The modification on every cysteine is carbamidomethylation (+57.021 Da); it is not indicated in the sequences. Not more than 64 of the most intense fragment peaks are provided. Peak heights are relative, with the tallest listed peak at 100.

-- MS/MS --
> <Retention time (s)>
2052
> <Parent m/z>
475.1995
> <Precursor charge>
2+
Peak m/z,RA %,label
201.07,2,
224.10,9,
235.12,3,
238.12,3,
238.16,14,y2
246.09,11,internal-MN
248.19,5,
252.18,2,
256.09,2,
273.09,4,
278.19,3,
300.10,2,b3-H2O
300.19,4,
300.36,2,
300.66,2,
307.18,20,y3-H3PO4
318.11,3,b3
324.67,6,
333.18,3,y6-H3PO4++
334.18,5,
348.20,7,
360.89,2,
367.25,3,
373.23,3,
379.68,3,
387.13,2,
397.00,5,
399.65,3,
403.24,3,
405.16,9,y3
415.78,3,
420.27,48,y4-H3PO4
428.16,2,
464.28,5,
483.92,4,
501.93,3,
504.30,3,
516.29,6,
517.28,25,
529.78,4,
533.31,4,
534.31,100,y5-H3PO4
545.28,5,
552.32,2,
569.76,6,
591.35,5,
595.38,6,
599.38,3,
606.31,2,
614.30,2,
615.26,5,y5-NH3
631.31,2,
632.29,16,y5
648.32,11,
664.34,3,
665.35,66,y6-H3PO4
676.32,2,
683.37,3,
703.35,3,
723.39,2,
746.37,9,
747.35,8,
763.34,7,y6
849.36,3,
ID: DAMNLS(+79.97)GR(+6.02)
Confidence: 0.99
Modified residues: phosphorylation on S6 and a heavy SILAC label on R8
Molecular formula: C27[13C]6H59N12O16PS
Explained intensity: 58%
Backbone bonds with an ion: 4 of 7
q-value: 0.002
From protein: Serine/threonine-protein kinase WNK1 (WNK1, Q9H4A3)
Species: Homo sapiens
Observed mass: 948.384 Da

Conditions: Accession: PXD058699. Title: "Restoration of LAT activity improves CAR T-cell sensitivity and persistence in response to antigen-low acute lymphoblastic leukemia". Sample species: Homo sapiens. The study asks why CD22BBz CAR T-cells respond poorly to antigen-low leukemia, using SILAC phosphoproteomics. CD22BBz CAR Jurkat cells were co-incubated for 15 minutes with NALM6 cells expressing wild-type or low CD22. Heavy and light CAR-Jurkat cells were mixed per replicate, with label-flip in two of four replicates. Conditions of this sample: strain: Jurkat (CD22BBz CAR clone) co-incubated with NALM6; material: cells; time: 15 min co-incubation; extract: phosphopeptides (TiO2 and Fe-NTA enrichment); fraction: high pH fraction 6. Digestion protease: trypsin. Which instrument and fragmentation? Q Exactive HF-X and HCD.